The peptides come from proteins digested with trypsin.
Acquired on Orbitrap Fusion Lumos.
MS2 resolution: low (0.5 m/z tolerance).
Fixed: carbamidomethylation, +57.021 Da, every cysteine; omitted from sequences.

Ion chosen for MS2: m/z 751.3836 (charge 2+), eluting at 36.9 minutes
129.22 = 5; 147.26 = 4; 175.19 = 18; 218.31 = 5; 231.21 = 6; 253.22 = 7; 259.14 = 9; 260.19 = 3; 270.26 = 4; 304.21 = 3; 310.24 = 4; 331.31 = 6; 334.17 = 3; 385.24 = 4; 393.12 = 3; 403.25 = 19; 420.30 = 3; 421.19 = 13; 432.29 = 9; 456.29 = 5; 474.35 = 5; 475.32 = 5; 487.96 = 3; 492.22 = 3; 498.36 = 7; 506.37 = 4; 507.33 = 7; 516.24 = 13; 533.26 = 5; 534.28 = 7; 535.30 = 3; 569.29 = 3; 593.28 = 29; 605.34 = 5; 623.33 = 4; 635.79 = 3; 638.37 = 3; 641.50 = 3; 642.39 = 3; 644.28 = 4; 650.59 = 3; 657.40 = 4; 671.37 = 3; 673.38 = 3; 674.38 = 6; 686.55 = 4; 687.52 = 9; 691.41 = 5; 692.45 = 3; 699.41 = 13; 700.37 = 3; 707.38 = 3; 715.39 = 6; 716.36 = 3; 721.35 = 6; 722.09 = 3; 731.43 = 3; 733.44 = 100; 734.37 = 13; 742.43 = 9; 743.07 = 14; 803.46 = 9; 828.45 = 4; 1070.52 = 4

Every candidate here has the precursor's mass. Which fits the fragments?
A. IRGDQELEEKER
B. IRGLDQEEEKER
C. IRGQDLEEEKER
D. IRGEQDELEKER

D.

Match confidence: confident
Matched peaks: {"175.19": "y1", "253.22": "b2-NH3", "270.26": "b2", "304.21": "y2", "310.24": "b3-NH3", "432.29": "y3", "456.29": "b4", "657.40": "y5-NH3", "671.37": "a6", "674.38": "y5", "699.41": "b6", "700.37": "b6 iso1", "742.43": "precursor-H2O(2+)", "803.46": "y6", "828.45": "b7", "1070.52": "b9"}